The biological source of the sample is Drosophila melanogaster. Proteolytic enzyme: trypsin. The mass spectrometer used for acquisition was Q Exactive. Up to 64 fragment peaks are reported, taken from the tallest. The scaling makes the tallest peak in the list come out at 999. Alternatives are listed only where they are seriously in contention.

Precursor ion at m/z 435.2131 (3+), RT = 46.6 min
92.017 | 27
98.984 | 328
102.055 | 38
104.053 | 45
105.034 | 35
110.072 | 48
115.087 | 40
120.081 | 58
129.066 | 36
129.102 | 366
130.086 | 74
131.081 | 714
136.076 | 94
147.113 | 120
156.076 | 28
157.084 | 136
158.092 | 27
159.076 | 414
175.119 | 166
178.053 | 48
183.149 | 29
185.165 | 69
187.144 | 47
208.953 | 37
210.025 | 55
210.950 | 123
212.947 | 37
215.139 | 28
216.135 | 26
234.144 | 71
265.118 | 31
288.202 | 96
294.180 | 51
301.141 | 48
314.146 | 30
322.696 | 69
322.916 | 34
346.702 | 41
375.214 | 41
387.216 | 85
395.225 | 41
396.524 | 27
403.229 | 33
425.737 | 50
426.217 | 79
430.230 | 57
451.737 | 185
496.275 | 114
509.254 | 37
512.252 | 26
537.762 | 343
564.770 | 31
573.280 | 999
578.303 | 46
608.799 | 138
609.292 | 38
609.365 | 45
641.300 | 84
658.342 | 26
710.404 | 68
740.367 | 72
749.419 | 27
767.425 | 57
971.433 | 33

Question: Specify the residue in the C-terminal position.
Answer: It is arginine (R).

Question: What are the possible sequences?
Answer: SAAGDEERELAR
P(correct): 99%

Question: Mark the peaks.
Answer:
E immonium: 102.055
int(AG): 129.066
a2: 131.081
y1-NH3: 158.092
b2: 159.076
y1: 175.119
y5^2+: 322.696
y6^2+: 387.216
y7^2+: 451.737
y8^2+: 509.254
y9^2+: 537.762
y10-NH3^2+: 564.770
y10^2+: 573.280
y11^2+: 608.799

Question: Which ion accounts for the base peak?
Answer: m/z 573.280 represents y10^2+, namely the last 10 residues (AGDEERELAR), charge 2+.